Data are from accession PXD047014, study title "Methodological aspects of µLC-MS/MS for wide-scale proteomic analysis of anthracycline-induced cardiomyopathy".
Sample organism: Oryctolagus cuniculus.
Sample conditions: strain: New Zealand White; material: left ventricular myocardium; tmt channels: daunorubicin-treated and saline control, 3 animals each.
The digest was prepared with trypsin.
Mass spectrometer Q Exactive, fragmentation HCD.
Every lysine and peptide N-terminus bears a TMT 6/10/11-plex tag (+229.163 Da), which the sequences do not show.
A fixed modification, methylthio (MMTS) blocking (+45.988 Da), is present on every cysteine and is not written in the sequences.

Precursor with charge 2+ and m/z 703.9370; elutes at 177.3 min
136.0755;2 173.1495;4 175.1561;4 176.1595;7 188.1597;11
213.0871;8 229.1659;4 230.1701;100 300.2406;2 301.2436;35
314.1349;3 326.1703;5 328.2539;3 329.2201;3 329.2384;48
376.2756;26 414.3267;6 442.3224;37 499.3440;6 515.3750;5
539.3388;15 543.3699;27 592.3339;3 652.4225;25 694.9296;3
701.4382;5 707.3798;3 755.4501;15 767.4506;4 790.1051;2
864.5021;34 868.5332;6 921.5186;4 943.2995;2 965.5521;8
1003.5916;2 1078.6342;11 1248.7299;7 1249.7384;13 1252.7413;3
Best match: VLTPDLYK
Probability: 99%
Lower-ranked matches: none close
Chemical formula: C61[13C]8H113N11[15N]2O17
Theoretical neutral mass: 1405.8586 Da
Precursor error: +0.6 ppm
Bonds covered: 7 of 7
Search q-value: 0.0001
Protein match: Creatine kinase M-type (CKM, P00563)
Protein positions: 33-40
Organism: Oryctolagus cuniculus
Observed mass: 1405.859 Da
Fragment ions: immonium Y (136.0755), internal PD (213.0871), whole tag (230.1701), a1 (301.2436), internal TPD (314.1349), internal PDL (326.1703), b1 (329.2384), y1 (376.2756), a2 (414.3267), b2 (442.3224), a3 (515.3750), y2 (539.3388), b3 (543.3699), y3 (652.4225), precursor-H2O^2 (694.9296), b5 (755.4501), y4 (767.4506), y5 (864.5021), b6 (868.5332), y6 (965.5521), y7 (1078.6342)